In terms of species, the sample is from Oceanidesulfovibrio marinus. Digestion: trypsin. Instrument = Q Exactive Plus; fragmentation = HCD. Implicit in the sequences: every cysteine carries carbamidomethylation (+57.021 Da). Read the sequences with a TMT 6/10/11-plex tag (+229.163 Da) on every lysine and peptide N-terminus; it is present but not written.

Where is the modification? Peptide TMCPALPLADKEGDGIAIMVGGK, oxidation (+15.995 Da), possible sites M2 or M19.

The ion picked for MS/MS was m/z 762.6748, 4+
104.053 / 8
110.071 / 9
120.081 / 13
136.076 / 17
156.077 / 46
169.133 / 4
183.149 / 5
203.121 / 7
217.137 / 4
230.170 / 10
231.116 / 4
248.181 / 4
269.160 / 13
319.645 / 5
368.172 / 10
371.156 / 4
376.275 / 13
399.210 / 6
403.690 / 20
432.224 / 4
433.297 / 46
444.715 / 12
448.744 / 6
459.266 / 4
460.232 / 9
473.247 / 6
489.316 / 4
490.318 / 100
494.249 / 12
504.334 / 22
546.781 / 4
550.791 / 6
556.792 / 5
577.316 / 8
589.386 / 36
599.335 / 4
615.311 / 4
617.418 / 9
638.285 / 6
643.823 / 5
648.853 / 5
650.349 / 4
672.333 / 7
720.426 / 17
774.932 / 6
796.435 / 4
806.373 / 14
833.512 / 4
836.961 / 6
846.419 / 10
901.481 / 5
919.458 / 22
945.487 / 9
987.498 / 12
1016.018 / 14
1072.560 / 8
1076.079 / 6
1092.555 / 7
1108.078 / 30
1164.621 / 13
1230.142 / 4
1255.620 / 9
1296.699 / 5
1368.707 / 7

Putting the modification on M2 matches y5 at 720.426, b6 at 919.458 and b17++ at 1108.078; putting it on M19 does not. The site is M2: TM(+15.99)CPALPLADKEGDGIAIMVGGK.

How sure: highly likely, 90%
Peak labels:
376.275  y1
433.297  y2
490.318  y3
589.386  y4
720.426  y5
833.512  y6
638.285  b3
806.373  b5
919.458  b6
836.961  b11++
901.481  b12++
987.498  b14++
1016.018  b15++
1072.560  b16++
1108.078  b17++
1164.621  b18++
1230.142  b19++
203.121  internal MV-CO
231.116  internal MV
104.053  imm(M)
230.170  intact tag